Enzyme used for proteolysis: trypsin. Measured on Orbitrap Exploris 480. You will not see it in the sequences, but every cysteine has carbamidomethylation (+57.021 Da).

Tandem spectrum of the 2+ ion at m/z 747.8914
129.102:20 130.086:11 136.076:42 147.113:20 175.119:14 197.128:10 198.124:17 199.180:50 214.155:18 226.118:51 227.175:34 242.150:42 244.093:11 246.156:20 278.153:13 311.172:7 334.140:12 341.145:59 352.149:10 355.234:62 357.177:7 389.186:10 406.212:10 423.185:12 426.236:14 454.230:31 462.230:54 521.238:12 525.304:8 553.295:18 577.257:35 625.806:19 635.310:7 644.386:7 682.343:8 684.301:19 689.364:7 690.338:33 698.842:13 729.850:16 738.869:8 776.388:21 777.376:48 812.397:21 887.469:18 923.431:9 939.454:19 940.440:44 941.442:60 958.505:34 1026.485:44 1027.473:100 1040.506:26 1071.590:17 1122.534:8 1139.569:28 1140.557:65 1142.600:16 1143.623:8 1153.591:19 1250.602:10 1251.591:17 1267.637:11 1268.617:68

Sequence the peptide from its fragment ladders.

With m/z 747.8914 and charge 2+, the precursor has a neutral mass of 1493.768 Da.

y ions read from the C-terminal end; the starting point is water plus a proton (19.018):
y1 175.119: +156.101 = R
y2 246.156: +71.037 = A
y4 462.230: +216.074 = a gap that fits D + T, or E + S (order open)
y5 577.257: +115.027 = tentatively D
y6 690.338: +113.081 = L/I
y7 777.376: +87.038 = S
y8 940.440: +163.064 = Y
y9 1027.473: +87.033 = S
y10 1140.557: +113.084 = L/I
y11 1268.617: +128.060 = Q
Intact peptide (MH+) less the final y ion: 226.16 = tentatively L/I + L/I

b series, N-terminal residue first, counted from a proton (1.007):
b2 227.175: +226.168 = tentatively L/I + L/I
b3 355.234: +128.059 = Q

What the steps support is {226.168}QLSYSL{115.027}{216.074}AR; they leave the rest open. Read L as L or I.

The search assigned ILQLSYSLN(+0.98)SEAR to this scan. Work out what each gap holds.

226.168 = IL (calculated 226.168)
115.027 = N(+0.98) (calculated 115.027)
216.074 = SE (calculated 216.075)
Total: 1493.773 Da calculated, 1493.768 Da from the precursor.

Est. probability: 0.99
Identified fragments: y1 175.119, y2 246.156, y4 462.230, y5 577.257, y6 690.338, y7 777.376, y7²⁺ 389.186, y8 940.440, y9 1027.473, y10 1140.557, y11 1268.617, b2 227.175, b3 355.234, y10-H2O 1122.534, y11-H2O 1250.602, y11-NH3 1251.591, y11-H2O²⁺ 625.806, y12-H2O²⁺ 682.343, a2 199.180, internal-LQ-CO 214.155, internal-LQ 242.150, imm. Y 136.076